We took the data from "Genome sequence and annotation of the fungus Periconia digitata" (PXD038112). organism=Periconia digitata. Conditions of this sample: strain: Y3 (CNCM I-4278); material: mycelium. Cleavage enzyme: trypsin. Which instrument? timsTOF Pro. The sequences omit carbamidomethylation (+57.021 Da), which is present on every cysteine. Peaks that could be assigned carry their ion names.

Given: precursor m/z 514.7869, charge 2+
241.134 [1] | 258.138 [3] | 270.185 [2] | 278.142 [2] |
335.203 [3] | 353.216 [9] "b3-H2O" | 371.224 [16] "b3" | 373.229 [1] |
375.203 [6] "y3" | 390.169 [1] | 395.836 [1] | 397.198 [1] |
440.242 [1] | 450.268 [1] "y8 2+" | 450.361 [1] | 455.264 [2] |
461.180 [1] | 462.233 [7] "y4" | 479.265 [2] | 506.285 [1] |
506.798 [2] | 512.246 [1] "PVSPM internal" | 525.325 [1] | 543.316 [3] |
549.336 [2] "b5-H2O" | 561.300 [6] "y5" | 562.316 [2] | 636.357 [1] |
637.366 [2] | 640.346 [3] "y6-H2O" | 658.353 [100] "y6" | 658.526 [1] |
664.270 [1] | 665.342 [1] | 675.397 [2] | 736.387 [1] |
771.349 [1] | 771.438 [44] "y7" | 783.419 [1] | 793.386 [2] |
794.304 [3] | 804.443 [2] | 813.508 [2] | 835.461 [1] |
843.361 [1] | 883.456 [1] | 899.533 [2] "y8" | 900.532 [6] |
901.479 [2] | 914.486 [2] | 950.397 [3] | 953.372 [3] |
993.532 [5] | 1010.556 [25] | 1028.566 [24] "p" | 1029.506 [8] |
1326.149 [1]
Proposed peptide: EKLPVSPMK (0.99)
Modified residues: none; Molecular formula: C46H81N11O13S; Calculated monoisotopic mass: 1027.5736 Da; Precursor error: -13.9 ppm; Explained intensity: 67%; Cleavages seen: 6 of 8; Protein match: G protein alpha subunit AGA1 (PDIGIT_LOCUS14139, A0A9W4URE7); Residues: 276-284; Taxon: Periconia digitata; Precursor neutral mass: 1027.559 Da